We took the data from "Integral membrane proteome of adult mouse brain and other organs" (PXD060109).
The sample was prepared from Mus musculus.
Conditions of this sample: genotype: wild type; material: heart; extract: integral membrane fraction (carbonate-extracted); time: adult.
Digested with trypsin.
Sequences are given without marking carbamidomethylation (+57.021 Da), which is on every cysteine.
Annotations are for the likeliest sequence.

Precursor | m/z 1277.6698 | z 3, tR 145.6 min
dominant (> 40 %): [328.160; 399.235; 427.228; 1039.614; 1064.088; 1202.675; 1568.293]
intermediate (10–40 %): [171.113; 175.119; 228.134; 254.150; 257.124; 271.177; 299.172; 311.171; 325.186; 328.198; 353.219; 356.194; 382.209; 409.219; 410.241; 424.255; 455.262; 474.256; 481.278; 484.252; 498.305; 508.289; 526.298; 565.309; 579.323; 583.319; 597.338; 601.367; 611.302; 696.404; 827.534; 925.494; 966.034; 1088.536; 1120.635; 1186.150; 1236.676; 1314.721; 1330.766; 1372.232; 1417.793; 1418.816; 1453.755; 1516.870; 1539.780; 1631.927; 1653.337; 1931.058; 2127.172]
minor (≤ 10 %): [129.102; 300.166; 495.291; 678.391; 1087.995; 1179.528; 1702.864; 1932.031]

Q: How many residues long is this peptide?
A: It contains 38 residues.

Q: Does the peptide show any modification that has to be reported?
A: None to report.

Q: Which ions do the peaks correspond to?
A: 175.12 is y1+ +R | 601.37 is y5+ | 827.53 is y7+ +LI | 1039.61 is y9+ +PD | 1202.68 is y10+ +Y | 1330.77 is y11+ +K | 1417.79 is y12+ +S | 1516.87 is y13+ +V | 1931.06 is y17+ | 966.03 is y17++ | 2127.17 is y19+ +PV | 1064.09 is y19++ | 1120.64 is y20++ +L | 1186.15 is y21++ +M | 1236.68 is y22++ +T | 1314.72 is y24++ +GV | 1372.23 is y25++ +D | 1453.76 is y26++ +Y | 1539.78 is y28++ +GD | 1568.29 is y29++ +G | 1653.34 is y31++ +GL | 1702.86 is y32++ +V | 171.11 is b2+ +VA | 228.13 is b3+ +G | 299.17 is b4+ +A | 356.19 is b5+ +G | 427.23 is b6+ +A | 526.30 is b7+ +V | 583.32 is b8+ +G | 696.40 is b9+ +L | 1088.54 is b13+ | 271.18 is y2-NH3+ | 409.22 is b6-H2O+ | 508.29 is b7-H2O+ | 565.31 is b8-H2O+ | 678.39 is b9-H2O+ | 328.20 is a5+ | 399.24 is a6+ | 498.31 is a7+ | 254.15 is PVG internal | 257.12 is AGAG internal | 611.30 is PVGLED internal

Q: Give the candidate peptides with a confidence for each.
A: VAGAGAVGLGGDYDGVTMLPVGLEDVSKYPDLIAELLR
Reliability: almost certain
Not ruled out: n/a

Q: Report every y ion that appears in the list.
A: y1, y5, y7, y9, y10, y11, y12, y13, y17, y19, y20, y21, y22, y24, y25, y26, y28, y29, y31 and y32.

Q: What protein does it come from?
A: Dipeptidase 1 (Dpep1, P31428), residues 293 to 330.

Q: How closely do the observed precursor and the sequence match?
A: Taking 1277.6677 as the calculated m/z, the error equals +1.7 ppm.

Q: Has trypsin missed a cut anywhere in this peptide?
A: 1 found, after K28.